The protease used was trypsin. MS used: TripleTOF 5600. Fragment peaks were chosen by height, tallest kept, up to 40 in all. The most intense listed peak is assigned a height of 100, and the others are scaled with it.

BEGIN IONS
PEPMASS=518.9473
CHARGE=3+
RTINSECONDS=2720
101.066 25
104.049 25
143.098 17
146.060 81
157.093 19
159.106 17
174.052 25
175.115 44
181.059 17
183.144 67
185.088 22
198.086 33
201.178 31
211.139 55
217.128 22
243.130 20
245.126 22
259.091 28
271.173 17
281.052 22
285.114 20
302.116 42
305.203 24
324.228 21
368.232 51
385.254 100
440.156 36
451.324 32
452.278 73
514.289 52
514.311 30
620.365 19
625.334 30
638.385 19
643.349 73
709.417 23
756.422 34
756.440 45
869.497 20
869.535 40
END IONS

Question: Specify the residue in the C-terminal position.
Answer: Arginine, i.e. R.

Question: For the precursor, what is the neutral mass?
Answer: 1553.820 Da. Working: subtract the proton mass 1.00728 from the m/z, then multiply by 3.

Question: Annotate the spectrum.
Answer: 385.254 (y_3 +PIR), 514.289 (y_4 +E), 643.349 (y_5 +E), 756.422 (y_6 +L), 869.497 (y_7 +L), 302.116 (b_2 +(ac)-MQ), 271.173 (y_2-NH3), 368.232 (y_3-NH3), 625.334 (y_5-H2O), 324.228 (int PLL)

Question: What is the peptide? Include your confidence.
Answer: (ac)-MQSSPLLLEEPIR
ID confidence: high, 99%
Other contenders: none

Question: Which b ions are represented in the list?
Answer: b2.

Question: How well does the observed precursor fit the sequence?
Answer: The calculated m/z is 518.9447, so the error is +5.0 ppm.

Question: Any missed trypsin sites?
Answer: Count: 0.